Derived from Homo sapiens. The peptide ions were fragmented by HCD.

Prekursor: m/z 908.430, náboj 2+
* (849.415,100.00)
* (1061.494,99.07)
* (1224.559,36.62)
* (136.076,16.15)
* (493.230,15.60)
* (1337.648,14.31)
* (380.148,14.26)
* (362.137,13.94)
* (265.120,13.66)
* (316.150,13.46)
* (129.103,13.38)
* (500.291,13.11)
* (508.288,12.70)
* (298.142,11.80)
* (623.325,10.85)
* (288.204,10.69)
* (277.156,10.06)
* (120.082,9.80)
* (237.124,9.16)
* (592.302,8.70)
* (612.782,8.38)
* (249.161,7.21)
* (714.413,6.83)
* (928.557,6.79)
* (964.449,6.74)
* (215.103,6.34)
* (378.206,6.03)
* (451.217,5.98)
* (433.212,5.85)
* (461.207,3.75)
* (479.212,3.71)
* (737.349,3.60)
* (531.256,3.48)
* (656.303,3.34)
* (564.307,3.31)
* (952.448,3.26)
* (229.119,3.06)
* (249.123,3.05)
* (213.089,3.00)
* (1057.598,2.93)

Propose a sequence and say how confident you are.
* VDTYLYPDPEDVFSR - 99%

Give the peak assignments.
120.082 (Imm-F), 136.076 (Imm-Y), 213.089 (int. PD), 215.103 (b2), 237.124 (int. TY-CO), 249.161 (int. YL-CO), 265.120 (int. TY), 277.156 (int. YL), 298.142 (b3-H2O), 316.150 (b3), 362.137 (int. DTY-H2O), 378.206 (int. TYL), 380.148 (int. DTY), 451.217 (a4), 461.207 (b4-H2O), 479.212 (b4), 493.230 (int. DTYL), 508.288 (y4), 531.256 (y9(2+)), 564.307 (a5), 592.302 (b5), 612.782 (y10(2+)), 623.325 (y5), 737.349 (b6-H2O), 849.415 (y7), 964.449 (y8), 1061.494 (y9), 1224.559 (y10), 1337.648 (y11)

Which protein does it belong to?
Deoxyribonuclease-1-like 2 (DNASE1L2, Q92874), residues 113 to 127.

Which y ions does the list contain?
y4, y5, y7, y8, y9, y10 and y11.

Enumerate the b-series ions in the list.
b2, b3, b4 and b5.